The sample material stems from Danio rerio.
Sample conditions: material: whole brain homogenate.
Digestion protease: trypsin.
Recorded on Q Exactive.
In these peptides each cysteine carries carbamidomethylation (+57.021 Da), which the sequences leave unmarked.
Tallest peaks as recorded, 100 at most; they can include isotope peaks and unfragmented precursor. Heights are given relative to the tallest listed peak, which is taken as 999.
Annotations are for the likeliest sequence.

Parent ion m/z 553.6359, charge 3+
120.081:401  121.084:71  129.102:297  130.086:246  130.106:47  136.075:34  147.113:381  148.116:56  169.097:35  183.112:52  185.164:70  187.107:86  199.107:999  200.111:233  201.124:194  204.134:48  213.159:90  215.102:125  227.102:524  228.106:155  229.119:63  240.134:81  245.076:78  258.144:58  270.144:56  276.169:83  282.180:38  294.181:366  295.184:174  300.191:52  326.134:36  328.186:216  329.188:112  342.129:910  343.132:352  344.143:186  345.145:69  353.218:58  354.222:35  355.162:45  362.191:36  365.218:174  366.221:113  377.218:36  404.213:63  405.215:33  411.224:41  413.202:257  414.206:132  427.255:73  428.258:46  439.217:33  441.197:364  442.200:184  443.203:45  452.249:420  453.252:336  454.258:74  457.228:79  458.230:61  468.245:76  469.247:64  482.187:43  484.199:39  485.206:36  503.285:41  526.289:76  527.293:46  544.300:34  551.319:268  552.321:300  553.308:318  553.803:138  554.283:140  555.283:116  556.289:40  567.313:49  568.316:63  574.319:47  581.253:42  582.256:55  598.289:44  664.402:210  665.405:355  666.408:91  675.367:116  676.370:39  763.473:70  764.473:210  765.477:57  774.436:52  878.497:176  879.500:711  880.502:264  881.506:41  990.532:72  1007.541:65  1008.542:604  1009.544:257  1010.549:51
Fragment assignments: 129.102 = y1-H2O | 130.086 = y1-NH3 | 130.106 = y1-H2O+i | 147.113 = y1 | 148.116 = y1+i | 187.107 = y2-NH3 | 201.124 = a2 | 204.134 = y2 | 229.119 = b2 | 404.213 = y4 | 405.215 = y4+i | 411.224 = b4-H2O | 503.285 = y5 | 574.319 = y6 | 675.367 = y7 | 676.370 = y7+i | 774.436 = y8
ID: EVISSAVAQVTAVAEGK
Est. probability: 0.90
Mods: none
Molecular formula: C71H123N19O26
Precursor mass error: -1.7 ppm
Bonds covered: 8 of 16
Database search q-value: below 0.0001
Protein's organism: Danio rerio
Observed mass: 1657.886 Da
Order not shown by the fragments: E1-V2, I3-Q9, A14-E15